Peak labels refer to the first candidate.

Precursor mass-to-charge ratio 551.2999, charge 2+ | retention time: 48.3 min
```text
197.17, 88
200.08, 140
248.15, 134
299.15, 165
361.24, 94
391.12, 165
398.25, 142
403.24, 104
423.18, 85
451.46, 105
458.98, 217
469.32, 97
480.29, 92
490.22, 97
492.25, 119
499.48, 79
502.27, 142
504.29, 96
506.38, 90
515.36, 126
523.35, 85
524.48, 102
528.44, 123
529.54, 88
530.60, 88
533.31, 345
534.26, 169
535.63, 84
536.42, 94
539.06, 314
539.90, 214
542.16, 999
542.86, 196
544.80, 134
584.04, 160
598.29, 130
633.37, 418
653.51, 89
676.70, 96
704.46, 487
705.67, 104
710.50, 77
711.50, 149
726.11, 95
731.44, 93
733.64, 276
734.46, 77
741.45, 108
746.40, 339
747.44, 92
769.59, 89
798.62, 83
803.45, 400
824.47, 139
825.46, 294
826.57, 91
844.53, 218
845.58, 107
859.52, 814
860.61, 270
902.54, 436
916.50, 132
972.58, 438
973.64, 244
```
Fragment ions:
ion	m/z
y3+	391.12
y4+	504.29
y5+	633.37
y6+	704.46
y7+	803.45
y8+	902.54
b3+	200.08
b4+	299.15
b5+	398.25
b6+	469.32
b7+	598.29
b8+	711.50
b9+	798.62
precursor-H2O++	542.16
Best match: GAAVVAELSER (near certain)
Mods: none | Calculated mass: 1100.5826 Da | Precursor error: +2.4 ppm | Explained intensity: 33% | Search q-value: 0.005 | Measured neutral mass: 1100.585 Da | Order not shown by the fragments: G1-A3, E10-R11

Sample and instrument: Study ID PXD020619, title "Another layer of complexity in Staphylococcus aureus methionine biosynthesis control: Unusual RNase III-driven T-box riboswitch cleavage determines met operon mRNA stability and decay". Sample species: Staphylococcus aureus subsp. aureus str. Newman. Experimental condition: strain: Newman; material: cells; medium: chemically defined medium without methionine; treatment: methionine addition after methionine deprivation; dose: 10 mM methionine; time: 240 min after methionine addition; method: Orbitrap Elite, label-free. Proteolysis was carried out with trypsin. Fragmentation was carried out by CID. MS2 resolution: low (0.5 m/z tolerance).